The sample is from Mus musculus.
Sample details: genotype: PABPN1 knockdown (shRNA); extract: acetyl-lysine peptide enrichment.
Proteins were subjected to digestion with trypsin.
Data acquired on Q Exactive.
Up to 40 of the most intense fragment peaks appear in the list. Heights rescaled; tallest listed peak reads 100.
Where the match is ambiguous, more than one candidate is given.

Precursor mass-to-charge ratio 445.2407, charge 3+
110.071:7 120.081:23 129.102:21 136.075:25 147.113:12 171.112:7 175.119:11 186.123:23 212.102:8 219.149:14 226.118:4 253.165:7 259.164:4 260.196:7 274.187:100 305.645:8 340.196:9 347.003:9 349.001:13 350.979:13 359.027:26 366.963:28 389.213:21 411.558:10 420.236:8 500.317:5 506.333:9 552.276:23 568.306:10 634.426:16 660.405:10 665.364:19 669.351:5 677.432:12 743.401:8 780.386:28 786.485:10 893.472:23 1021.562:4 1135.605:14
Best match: TPNKIDLYDVR
Conf.: 0.99
Not ruled out: none close
Mods: none
Formula: C59H96N16O19
Backbone bonds with an ion: 10 of 10
Measured neutral mass: 1332.700 Da
Order not fixed by the main ion series: none
Assignments: {"175.119": "y1", "274.187": "y2", "389.213": "y3", "552.276": "y4", "665.364": "y5", "780.386": "y6", "893.472": "y7", "1021.562": "y8", "1135.605": "y9", "568.306": "y9++", "411.558": "y10+++", "669.351": "b6", "171.112": "a2", "212.102": "int PN", "340.196": "int PNK", "136.075": "imm. Y"}